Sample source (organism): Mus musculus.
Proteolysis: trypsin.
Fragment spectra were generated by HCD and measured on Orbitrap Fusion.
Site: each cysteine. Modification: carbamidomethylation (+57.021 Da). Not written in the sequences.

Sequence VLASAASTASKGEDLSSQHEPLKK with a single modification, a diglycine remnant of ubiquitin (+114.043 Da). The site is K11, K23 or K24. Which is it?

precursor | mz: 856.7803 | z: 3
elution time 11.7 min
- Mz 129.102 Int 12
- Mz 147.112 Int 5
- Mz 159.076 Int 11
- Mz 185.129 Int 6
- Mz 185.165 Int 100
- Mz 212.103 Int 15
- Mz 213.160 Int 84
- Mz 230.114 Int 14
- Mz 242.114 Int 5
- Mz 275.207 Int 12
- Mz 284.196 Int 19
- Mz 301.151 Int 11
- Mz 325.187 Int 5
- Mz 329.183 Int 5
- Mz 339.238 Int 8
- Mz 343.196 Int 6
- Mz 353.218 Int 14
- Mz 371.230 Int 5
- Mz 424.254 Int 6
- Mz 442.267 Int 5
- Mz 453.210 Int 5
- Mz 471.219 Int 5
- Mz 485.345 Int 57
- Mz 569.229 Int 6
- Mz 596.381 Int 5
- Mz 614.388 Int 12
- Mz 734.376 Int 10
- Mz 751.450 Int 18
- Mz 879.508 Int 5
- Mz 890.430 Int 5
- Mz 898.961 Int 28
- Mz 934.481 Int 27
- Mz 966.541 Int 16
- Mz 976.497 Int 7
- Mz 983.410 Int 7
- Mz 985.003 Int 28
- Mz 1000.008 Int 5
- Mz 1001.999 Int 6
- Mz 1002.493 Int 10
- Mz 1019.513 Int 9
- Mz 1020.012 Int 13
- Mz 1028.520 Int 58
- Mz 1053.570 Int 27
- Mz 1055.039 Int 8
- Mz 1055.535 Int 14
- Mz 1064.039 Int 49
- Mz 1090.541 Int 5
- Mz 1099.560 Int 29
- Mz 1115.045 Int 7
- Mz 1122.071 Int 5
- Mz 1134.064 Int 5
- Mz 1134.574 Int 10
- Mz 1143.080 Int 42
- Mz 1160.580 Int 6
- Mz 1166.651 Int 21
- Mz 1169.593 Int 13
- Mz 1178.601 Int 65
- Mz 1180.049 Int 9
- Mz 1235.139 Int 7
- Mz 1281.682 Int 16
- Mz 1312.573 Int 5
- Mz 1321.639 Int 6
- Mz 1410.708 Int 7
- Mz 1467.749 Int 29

Answer: K11 (VLASAASTASK(gg)GEDLSSQHEPLKK). Placement on K11 fits y4 at 485.345, y9 at 1053.570 and y13 at 1467.749; placement on K23 does not. There is a fit between y4 at 485.345, y9 at 1053.570 and y13 at 1467.749 and K11, and none between y4 at 485.345, y9 at 1053.570 and y13 at 1467.749 and K24.

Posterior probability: 0.99
Marked peaks: a2 185.165, b2 213.160, y22²⁺ 1178.601, y18²⁺ 1028.520, y4 485.345, y19²⁺ 1064.039, y21²⁺ 1143.080, y13 1467.749, y20²⁺ 1099.560, y15²⁺ 898.961, y17²⁺ 985.003, y16²⁺ 934.481, y9 1053.570, y10 1166.651, b3 284.196, y6 751.450, y8 966.541, y11 1281.682, ASA-H2O internal 212.103, y19-NH3²⁺ 1055.535, b4-H2O 353.218, ASA internal 230.114, y22-H2O²⁺ 1169.593, y18-NH3²⁺ 1020.012, y1-H2O 129.102, y5 614.388, y2 275.207, AS internal 159.076, ASAA internal 301.151, y21-NH3²⁺ 1134.574, y13²⁺ 734.376, y18-H2O²⁺ 1019.513, y19-H2O²⁺ 1055.039, PLK internal 339.238, y17-NH3²⁺ 976.497, y12 1410.708, y23²⁺ 1235.139, LASA internal 343.196, b5-H2O 424.254, LA internal 185.129, b4 371.230, y21-H2O²⁺ 1134.064, y1 147.112, y7 879.508, y5-H2O 596.381, y20-H2O²⁺ 1090.541, b5 442.267